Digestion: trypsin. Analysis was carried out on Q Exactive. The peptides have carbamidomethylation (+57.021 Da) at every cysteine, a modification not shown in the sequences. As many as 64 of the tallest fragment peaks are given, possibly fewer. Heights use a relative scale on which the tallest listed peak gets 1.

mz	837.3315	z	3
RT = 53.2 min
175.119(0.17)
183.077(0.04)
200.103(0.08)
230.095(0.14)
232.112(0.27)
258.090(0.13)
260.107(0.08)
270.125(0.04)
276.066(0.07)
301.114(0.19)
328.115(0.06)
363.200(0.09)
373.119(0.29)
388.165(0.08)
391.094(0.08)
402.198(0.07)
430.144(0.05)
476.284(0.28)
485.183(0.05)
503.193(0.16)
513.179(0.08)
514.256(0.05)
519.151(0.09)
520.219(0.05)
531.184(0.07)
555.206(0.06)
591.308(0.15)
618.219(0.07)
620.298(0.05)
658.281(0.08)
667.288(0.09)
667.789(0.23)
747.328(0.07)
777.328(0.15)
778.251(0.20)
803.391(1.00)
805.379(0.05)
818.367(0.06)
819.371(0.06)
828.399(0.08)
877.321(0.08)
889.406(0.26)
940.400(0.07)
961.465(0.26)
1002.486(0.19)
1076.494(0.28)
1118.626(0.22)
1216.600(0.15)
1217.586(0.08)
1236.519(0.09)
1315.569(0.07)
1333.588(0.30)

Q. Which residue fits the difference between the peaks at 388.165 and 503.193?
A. The match is aspartate (D): gap 115.028, residue mass 115.027.

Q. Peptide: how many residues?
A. It contains 23 residues.

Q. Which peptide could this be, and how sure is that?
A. CVQDCDVAGGDPCDGTPDDLSTR - confident

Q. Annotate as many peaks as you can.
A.
| m/z | ion |
|---|---|
| 803.391 | y_7 |
| 373.119 | int. DPC |
| 476.284 | y_4 |
| 1076.494 | y_10 |
| 232.112 | a_2 |
| 961.465 | y_9 |
| 778.251 | b_6 |
| 301.114 | int. AGGD |
| 175.119 | y_1 |
| 503.193 | b_4 |
| 591.308 | y_5 |
| 230.095 | int. PC-CO |
| 258.090 | int. PC |
| 1236.519 | y_11 |
| 667.288 | y_12 2+ |
| 519.151 | int. QDCD |
| 363.200 | y_3 |
| 388.165 | b_3 |
| 658.281 | y_12-H2O 2+ |
| 391.094 | int. DCD |
| 877.321 | b_7 |
| 260.107 | b_2 |
| 402.198 | y_7 2+ |
| 1315.569 | y_12-H2O |
| 531.184 | int. PCDGT |
| 276.066 | int. DC |
| 328.115 | int. PDD |
| 485.183 | b_4-H2O |

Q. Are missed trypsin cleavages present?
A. None present.

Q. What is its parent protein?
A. Copper induced cell-surface protein (THAPSDRAFT_24571, B8CAV0, Thalassiosira pseudonana), residues 485 to 507; number of other genes with the same peptide: 1.

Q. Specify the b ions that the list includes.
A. b2, b3, b4, b6 and b7.